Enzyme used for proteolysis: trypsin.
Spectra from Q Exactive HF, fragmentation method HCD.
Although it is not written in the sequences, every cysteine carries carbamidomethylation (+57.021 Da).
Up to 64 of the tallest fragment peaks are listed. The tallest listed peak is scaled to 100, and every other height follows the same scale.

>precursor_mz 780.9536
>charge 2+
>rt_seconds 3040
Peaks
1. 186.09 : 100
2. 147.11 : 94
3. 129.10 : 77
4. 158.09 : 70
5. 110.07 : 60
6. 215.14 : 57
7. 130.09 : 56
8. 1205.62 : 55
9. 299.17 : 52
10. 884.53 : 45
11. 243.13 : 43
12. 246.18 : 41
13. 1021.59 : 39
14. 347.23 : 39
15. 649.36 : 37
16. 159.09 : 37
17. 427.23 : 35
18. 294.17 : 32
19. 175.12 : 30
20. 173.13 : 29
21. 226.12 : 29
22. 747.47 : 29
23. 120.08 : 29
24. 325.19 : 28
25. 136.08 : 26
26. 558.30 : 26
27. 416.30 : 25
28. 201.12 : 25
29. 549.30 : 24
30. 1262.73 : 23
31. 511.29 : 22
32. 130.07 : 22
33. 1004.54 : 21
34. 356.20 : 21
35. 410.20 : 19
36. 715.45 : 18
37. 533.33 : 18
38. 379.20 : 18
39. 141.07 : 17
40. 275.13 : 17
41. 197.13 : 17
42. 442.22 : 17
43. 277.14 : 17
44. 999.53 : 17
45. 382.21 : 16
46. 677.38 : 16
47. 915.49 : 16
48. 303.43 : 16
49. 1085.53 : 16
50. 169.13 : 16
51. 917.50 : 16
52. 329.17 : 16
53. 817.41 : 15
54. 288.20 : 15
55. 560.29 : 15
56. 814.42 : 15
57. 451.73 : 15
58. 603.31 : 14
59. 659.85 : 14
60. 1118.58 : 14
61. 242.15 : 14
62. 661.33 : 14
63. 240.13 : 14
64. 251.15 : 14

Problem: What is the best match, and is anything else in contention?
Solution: NALGAIHHTISVTVK
Probability correct: 99%
Competing matches: n/a

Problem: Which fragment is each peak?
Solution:
110.07,imm. H
129.10,y1-H2O
130.09,y1-NH3
147.11,y1
158.09,a2
173.13,int(IS-CO)
186.09,b2
197.13,int(TI-H2O)
201.12,int(IS)
215.14,int(TI)
242.15,int(ALG)
246.18,y2
251.15,int(IH)
275.13,int(HH)
299.17,b3
347.23,y3
356.20,b4
410.20,b5-NH3
427.23,b5
511.29,y9++
533.33,y5
549.30,b11-H2O++
558.30,b11++
649.36,b13-H2O++
677.38,b7
747.47,y7
814.42,b8
884.53,y8
915.49,b9
1004.54,y9-NH3
1021.59,y9
1262.73,y12

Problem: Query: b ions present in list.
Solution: b2, b3, b4, b5, b7, b8, b9 and b11.

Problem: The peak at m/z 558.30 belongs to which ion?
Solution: That's b11++ at m/z 558.30, in other words the first 11 residues (NALGAIHHTIS), charge 2+.

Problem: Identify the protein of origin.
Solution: Neuronal cell adhesion molecule (NRCAM, A0ABI7X4R3), residues 344 to 358.

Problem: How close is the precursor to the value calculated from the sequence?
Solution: Error in ppm: +9.1 (calculated m/z 780.9465).